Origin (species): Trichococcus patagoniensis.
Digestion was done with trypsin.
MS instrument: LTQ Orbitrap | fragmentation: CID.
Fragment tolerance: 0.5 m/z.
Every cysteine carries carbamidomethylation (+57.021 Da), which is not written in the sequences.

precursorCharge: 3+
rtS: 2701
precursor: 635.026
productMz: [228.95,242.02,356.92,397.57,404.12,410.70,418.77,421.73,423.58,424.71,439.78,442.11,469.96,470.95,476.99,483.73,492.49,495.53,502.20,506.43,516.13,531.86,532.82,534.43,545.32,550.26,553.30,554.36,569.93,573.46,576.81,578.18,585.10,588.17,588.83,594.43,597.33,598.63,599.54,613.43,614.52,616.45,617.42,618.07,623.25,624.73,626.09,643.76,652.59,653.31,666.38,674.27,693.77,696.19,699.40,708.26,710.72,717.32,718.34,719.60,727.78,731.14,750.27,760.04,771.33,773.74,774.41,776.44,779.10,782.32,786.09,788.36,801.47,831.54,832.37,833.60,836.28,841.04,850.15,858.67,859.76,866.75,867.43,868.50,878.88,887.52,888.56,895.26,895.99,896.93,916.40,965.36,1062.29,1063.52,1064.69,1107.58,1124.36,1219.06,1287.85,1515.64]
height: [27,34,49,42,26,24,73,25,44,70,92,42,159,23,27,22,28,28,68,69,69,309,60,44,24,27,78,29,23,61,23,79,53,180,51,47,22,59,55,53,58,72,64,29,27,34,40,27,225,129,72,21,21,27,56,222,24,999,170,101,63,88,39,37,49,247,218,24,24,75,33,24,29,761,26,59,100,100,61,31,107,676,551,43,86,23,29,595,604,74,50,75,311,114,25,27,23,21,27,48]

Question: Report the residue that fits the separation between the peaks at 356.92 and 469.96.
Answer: The distance between the peaks is 113.04, which fits the residue mass of leucine or isoleucine (L/I), 113.08.

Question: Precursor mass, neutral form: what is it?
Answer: 1902.056 Da, i.e. (m/z − 1.00728) × 3.

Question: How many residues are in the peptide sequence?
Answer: 18 amino acid residues.

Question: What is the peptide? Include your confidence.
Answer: LGADIEELPEGLLIHGVK
Probability correct: 0.99

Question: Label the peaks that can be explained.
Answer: {"439.78": "y4+", "779.10": "y7+", "836.28": "y8+", "965.36": "y9+", "1062.29": "y10+", "531.86": "y10++", "588.17": "y11++", "652.59": "y12++", "717.32": "y13++", "773.74": "y14++", "831.54": "y15++", "866.75": "y16++", "895.26": "y17++", "356.92": "b4+", "469.96": "b5+", "841.04": "b8+", "1124.36": "b11+", "878.88": "b17++", "708.26": "y13-H2O++", "470.95": "b5+ isotope"}

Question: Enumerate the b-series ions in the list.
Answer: b4, b5, b8, b11 and b17.

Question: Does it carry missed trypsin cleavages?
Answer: No.

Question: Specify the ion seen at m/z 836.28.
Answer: For m/z 836.28, the assignment is y8+: the last 8 residues (GLLIHGVK), charge 1+.

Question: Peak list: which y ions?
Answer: y4, y7, y8, y9, y10, y11, y12, y13, y14, y15, y16 and y17.